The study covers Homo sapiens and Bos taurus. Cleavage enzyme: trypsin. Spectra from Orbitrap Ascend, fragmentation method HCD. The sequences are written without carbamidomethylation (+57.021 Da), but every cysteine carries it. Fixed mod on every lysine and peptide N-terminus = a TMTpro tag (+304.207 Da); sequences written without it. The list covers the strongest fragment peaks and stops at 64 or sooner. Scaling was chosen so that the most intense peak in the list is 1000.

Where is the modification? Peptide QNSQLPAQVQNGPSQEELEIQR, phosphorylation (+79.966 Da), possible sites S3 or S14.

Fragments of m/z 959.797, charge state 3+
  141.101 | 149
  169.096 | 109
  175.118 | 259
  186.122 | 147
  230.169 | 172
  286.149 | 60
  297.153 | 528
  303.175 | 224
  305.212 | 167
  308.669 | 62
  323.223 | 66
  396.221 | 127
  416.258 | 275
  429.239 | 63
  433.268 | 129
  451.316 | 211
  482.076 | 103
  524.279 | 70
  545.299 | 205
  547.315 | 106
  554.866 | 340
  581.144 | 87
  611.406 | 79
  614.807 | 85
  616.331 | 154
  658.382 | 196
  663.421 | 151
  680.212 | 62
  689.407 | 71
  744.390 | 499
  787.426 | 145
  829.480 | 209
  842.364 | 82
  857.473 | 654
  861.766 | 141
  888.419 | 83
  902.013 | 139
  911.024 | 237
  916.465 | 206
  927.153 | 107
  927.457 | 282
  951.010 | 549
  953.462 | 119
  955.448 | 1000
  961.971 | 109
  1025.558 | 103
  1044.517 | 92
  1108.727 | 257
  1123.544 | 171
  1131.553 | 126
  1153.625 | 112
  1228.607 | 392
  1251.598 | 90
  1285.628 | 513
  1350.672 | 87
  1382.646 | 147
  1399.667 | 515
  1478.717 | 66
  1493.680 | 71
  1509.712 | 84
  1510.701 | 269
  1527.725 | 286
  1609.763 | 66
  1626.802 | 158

b5 at 955.448, y11 at 1285.628 and y12 at 1399.667 can be matched with the modification on S3, but not with it on S14. The peptide is QNS(ph)QLPAQVQNGPSQEELEIQR; the site is S3.

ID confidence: confident, 99%
Ions assigned: {"b5": 955.448, "b5-H3PO4": 857.473, "internal PAQ": 297.153, "y12": 1399.667, "y11": 1285.628, "b4-H3PO4": 744.390, "y10": 1228.607, "y13": 1527.725, "a5": 927.457, "y3": 416.258, "y13-NH3": 1510.701, "y1": 175.118, "y2": 303.175, "y7": 916.465, "y4": 545.299, "y5": 658.382, "b7": 1123.544, "tag ion": 305.212, "y14": 1626.802, "b3-H3PO4": 616.331, "internal PA-CO": 141.101, "y12-NH3": 1382.646, "y6": 787.426, "b1": 433.268, "internal PAQV": 396.221, "y9": 1131.553, "y17-NH3²⁺": 953.462, "b8-H3PO4": 1153.625, "internal PA": 169.096, "y17²⁺": 961.971, "b2": 547.315, "b7-H3PO4": 1025.558, "y8": 1044.517, "b8": 1251.598, "b9": 1350.672, "y10²⁺": 614.807, "y13-H2O": 1509.712, "b4": 842.364, "internal PAQVQ": 524.279, "b10": 1478.717, "y14-NH3": 1609.763, "y2-NH3": 286.149}